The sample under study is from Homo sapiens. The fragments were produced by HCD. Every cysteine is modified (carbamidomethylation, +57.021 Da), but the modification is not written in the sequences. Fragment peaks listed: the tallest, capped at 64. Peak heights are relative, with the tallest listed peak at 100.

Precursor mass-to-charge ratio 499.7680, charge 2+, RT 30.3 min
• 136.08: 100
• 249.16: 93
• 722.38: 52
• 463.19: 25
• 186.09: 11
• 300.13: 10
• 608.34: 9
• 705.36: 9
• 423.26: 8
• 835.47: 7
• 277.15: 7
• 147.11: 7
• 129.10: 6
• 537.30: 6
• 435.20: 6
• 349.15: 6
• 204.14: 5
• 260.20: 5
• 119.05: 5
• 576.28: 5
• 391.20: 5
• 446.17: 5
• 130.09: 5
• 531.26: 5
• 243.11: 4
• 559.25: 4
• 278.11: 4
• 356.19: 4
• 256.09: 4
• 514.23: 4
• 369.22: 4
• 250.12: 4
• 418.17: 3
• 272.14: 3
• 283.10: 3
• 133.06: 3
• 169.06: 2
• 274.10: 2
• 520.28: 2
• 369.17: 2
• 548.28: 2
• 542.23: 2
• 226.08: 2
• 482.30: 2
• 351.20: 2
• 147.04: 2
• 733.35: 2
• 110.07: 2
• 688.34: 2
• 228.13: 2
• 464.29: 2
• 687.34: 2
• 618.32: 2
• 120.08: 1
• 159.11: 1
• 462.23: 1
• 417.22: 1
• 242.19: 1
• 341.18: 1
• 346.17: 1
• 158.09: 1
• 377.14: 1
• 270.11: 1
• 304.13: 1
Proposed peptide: YINANYIK
Conf.: 0.99
Modified residues: none
Elemental formula: C47H71N11O13
Calculated monoisotopic mass: 997.5233 Da
Precursor error: -1.8 ppm
Intensity explained: 81%
Cleavages seen: 7 of 7
Source protein: Tyrosine-protein phosphatase non-receptor type 6 (PTPN6, P29350)
Taxon: Homo sapiens
Residues whose order the peaks leave open: none
Annotation:
  129.10 y1-H2O
  130.09 y1-NH3
  136.08 imm(Y)
  147.11 y1
  158.09 NA-CO internal
  186.09 NA internal
  228.13 IN internal
  242.19 y2-H2O
  249.16 a2
  250.12 NY-CO internal
  260.20 y2
  277.15 b2
  278.11 NY internal
  300.13 NAN internal
  349.15 ANY internal
  391.20 b3
  423.26 y3
  462.23 b4
  463.19 NANY internal
  520.28 y4-NH3
  537.30 y4
  548.28 a5
  559.25 b5-NH3
  576.28 b5
  608.34 y5
  705.36 y6-NH3
  722.38 y6
  835.47 y7